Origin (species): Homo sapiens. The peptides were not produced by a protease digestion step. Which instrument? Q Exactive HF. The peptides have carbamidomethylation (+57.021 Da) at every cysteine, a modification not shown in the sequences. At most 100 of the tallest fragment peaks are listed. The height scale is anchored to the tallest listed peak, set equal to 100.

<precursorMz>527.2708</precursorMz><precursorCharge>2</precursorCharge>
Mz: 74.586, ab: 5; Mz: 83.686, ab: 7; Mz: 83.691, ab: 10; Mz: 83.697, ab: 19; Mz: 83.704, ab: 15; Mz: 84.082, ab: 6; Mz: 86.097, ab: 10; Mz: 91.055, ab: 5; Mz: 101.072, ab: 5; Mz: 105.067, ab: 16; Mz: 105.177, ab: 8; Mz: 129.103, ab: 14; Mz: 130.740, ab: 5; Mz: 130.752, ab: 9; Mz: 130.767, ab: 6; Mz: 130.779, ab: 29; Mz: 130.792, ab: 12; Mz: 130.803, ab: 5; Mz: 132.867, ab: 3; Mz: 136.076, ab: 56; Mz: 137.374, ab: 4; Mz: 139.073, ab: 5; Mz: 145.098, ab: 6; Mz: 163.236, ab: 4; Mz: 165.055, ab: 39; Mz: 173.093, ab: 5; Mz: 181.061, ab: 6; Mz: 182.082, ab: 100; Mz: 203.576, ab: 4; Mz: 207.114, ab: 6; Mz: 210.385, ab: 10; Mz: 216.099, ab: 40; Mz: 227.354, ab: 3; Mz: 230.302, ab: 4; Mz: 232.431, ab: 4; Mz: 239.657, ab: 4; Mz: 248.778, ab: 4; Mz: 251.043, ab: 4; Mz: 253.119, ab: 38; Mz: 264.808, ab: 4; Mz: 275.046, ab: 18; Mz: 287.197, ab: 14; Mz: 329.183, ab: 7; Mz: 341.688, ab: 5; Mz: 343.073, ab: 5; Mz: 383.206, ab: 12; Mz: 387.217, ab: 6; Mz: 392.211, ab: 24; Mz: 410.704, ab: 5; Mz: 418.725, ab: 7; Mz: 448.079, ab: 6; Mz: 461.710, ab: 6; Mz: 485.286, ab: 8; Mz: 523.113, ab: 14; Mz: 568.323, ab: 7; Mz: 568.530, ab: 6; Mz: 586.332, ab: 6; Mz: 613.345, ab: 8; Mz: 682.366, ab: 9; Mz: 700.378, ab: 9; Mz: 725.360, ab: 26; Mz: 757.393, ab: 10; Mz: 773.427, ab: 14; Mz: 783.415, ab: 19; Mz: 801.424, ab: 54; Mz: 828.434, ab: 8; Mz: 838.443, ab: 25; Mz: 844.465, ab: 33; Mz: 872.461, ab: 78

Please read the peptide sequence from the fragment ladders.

Precursor neutral mass is 1052.527 Da (m/z 527.2708, charge state 2+).

The y series goes from the C-terminus, and its starting value is water plus a proton (19.018):
y1 182.082: +163.064 = Y
y2 253.119: +71.037 = A
y? 725.360: +472.241 = a stretch of undetermined residues
y? 838.443: +113.083 = L/I
From the final y ion to the full peptide (MH+): 215.09 = a gap, perhaps N + T, or Q + S

For the b series, read from the N-terminus and start from a proton (1.007):
b2 216.099: +215.092 = a gap, perhaps N + T, or Q + S
b3 329.183: +113.084 = L/I
b4 485.286: +156.103 = R
b5 613.345: +128.059 = Q
b6 700.378: +87.033 = S
b7 801.424: +101.046 = T
b8 872.461: +71.037 = A
Last b ion to whole peptide (MH+, less water): 163.06 = Y

That gives [215.092]LRQSTAY; these steps do not settle the rest. Leu and Ile weigh the same, so both are written L.

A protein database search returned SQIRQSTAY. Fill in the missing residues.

- SQ: calculated 215.091, observed 215.092
Whole peptide: calculated 1052.525 Da, measured 1052.527.

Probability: 99%
Peaks accounted for:
86.10	L/I immonium
101.07	Q immonium
136.08	Y immonium
145.10	TA-CO internal
173.09	TA internal
182.08	y1
216.10	b2
253.12	y2
329.18	b3
341.69	b6-H2O++
392.21	b7-H2O++
485.29	b4
613.35	b5
682.37	b6-H2O
700.38	b6
725.36	y6
773.43	a7
783.42	b7-H2O
801.42	b7
838.44	y7
844.47	a8
872.46	b8